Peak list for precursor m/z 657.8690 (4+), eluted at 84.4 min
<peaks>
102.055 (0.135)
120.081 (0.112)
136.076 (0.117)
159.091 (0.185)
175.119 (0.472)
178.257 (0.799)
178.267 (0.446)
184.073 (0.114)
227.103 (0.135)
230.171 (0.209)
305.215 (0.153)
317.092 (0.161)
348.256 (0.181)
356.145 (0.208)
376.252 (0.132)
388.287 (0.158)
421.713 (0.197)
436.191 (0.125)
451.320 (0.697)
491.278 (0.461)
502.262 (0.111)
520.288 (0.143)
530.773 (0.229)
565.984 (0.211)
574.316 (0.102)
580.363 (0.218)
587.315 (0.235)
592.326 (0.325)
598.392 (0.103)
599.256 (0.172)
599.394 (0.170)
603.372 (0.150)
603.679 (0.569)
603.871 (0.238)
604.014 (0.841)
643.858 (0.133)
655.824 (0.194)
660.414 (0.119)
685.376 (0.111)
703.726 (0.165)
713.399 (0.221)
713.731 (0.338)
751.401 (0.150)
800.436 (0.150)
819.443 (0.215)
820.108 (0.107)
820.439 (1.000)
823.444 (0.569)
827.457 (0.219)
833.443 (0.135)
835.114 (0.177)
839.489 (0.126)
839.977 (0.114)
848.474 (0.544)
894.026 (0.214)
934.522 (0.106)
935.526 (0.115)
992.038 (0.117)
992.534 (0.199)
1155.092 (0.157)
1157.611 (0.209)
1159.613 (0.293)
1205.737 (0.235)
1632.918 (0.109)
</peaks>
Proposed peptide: (+304.21)-ADTLDLPEELPGVK(+304.21)PFTR and a sodium ion in place of a proton (+21.982 Da), position not fixed by the fragments
Estimated confidence: 90%
Taxon: Mus musculus
Fragment assignments: [(102.055, "imm E"), (120.081, "imm F"), (175.119, "y1"), (305.215, "cleaved tag"), (348.256, "a1"), (376.252, "b1"), (491.278, "b2"), (520.288, "y4"), (565.984, "y12^3+"), (574.316, "b3-H2O"), (592.326, "b3"), (603.372, "y8^2+"), (603.679, "y13^3+"), (604.014, "y13^3+ M+1"), (713.399, "y16^3+"), (713.731, "y16^3+ M+1"), (820.439, "b5"), (848.474, "y12^2+"), (1159.613, "b8"), (1205.737, "y8")]

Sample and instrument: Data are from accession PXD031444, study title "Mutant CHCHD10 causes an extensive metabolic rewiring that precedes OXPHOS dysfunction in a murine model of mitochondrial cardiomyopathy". Material from Mus musculus was analysed. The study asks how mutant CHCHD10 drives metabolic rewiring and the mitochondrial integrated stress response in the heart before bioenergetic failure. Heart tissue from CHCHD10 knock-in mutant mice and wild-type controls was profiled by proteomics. The sample: material: heart. Cleavage enzyme: trypsin. Mass spectrometer Orbitrap Fusion Lumos, fragmentation HCD.